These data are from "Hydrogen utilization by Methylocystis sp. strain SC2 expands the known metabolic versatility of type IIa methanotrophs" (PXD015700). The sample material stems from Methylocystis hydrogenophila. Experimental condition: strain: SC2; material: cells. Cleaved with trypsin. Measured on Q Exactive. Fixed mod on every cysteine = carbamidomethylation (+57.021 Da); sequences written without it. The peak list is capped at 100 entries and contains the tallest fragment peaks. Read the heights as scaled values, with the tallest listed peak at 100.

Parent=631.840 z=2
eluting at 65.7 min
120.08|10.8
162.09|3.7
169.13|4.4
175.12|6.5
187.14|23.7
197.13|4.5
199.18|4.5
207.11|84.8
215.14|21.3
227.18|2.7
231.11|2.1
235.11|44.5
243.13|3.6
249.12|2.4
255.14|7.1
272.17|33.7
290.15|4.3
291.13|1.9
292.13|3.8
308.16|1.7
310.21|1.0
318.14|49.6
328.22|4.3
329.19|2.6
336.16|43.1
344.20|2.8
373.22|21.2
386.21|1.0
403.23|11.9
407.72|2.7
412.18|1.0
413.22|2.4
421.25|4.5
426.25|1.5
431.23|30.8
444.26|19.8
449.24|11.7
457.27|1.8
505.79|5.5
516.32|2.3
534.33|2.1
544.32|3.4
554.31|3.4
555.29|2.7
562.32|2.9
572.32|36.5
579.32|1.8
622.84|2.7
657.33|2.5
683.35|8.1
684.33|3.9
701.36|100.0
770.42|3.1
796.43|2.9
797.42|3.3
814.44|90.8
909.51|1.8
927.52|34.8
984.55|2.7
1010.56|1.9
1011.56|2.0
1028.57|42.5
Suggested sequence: SFTLIEQATPR (99%)
Modifications: none
Calculated monoisotopic mass: 1261.6667 Da
Backbone bonds with an ion: 9 of 10
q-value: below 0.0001
Precursor neutral mass: 1261.665 Da
Marked peaks: imm(F) 120.08 | y1 175.12 | int. TL-CO 187.14 | int. TL-H2O 197.13 | int. LI-CO 199.18 | a2 207.11 | int. TL 215.14 | int. LI 227.18 | int. FT-H2O 231.11 | b2 235.11 | int. IE 243.13 | int. FT 249.12 | y2-NH3 255.14 | y2 272.17 | a3 308.16 | int. TLI-H2O 310.21 | b3-H2O 318.14 | int. TLI 328.22 | b3 336.16 | y3 373.22 | y7²⁺ 407.72 | a4 421.25 | y4-H2O 426.25 | b4-H2O 431.23 | y4 444.26 | b4 449.24 | y9-H2O²⁺ 505.79 | a5 534.33 | b5-H2O 544.32 | y5-H2O 554.31 | y5-NH3 555.29 | b5 562.32 | y5 572.32 | y10-H2O²⁺ 579.32 | p-H2O²⁺ 622.84 | y6-H2O 683.35 | y6-NH3 684.33 | y6 701.36 | y7-H2O 796.43 | y7-NH3 797.42 | y7 814.44 | y8-H2O 909.51 | y8 927.52 | y9-H2O 1010.56 | y9-H2O M+1 1011.56 | y9 1028.57